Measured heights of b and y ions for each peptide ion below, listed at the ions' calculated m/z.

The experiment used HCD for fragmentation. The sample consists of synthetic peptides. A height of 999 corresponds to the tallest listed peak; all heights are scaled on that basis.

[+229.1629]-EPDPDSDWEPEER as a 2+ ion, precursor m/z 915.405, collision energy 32
• [175.1190, 180] y1
• [304.1616, 210] y2
• [359.2128, 729] b1
• [456.2656, 30] b2
• [530.2569, 420] y4
• [571.2925, 999] b3
• [630.2624, 40] y10^2
• [659.2995, 40] y5
• [736.3022, 30] y12^2
• [783.3722, 190] b5
• [845.3788, 500] y6
• [870.4042, 20] b6
• [960.4058, 30] y7
• [985.4312, 280] b7
• [1047.4377, 330] y8
• [1162.4647, 20] y9
• [1171.5105, 50] b8
• [1259.5175, 879] y10
• [1300.5531, 180] b9
• [1374.5444, 10] y11
• [1471.5972, 290] y12
• [1526.6484, 40] b11
• [1655.6910, 30] b12

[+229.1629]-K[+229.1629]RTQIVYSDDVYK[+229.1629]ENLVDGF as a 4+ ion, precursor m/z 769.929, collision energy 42
• [166.0863, 470] y1
• [223.1077, 200] y2
• [294.2177, 20] b1^2
• [324.8833, 20] b4^3
• [338.1347, 30] y3
• [362.5780, 10] b5^3
• [372.2682, 30] b2^2
• [395.6008, 40] b6^3
• [422.7921, 10] b3^2
• [449.9553, 20] b7^3
• [478.9659, 20] b8^3
• [486.8214, 90] b4^2
• [517.3083, 100] b9^3
• [543.3634, 140] b5^2
• [555.6506, 190] b10^3
• [587.4281, 30] b1
• [592.8976, 210] b6^2
• [674.4293, 100] b7^2
• [717.9453, 30] b8^2
• [762.1138, 130] b13^3
• [764.3983, 110] y11^2
• [775.4587, 310] b9^2
• [805.1280, 120] b14^3
• [832.9722, 999] b10^2
• [843.1423, 220] b15^3
• [882.5065, 80] b11^2
• [964.0381, 30] b12^2
• [1664.9371, 10] b10

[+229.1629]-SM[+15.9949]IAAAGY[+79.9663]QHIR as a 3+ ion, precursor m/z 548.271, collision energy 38
• [175.1190, 350] y1
• [213.1346, 30] y3^2
• [288.2030, 210] y2
• [317.2022, 150] b1
• [398.6787, 60] y5^2
• [425.2619, 260] y3
• [427.1895, 350] y6^2
• [462.7080, 340] y7^2
• [464.2376, 999] b2
• [498.2266, 100] y8^2
• [533.7451, 30] y9^2
• [553.3205, 170] y4
• [577.3217, 899] b3
• [648.3588, 559] b4
• [719.3959, 380] b5
• [790.4330, 40] b6
• [796.3502, 170] y5
• [847.4545, 60] b7
• [853.3716, 769] y6
• [924.4088, 539] y7
• [995.4459, 519] y8
• [1066.4829, 130] y9
• [1218.5427, 40] b9

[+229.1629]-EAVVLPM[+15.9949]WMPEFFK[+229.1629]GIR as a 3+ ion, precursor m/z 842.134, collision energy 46
• [175.1190, 110] y1
• [345.2245, 30] y3
• [359.2128, 270] b1
• [430.2499, 629] b2
• [498.8132, 30] y6^2
• [529.3184, 999] b3
• [611.8609, 70] y8^2
• [628.3867, 909] b4
• [677.3812, 10] y9^2
• [702.4824, 30] y4
• [741.4708, 430] b5
• [838.5236, 30] b6
• [849.5508, 20] y5
• [996.6192, 60] y6
• [1125.6617, 20] y7
• [1222.7146, 160] y8
• [1353.7550, 20] y9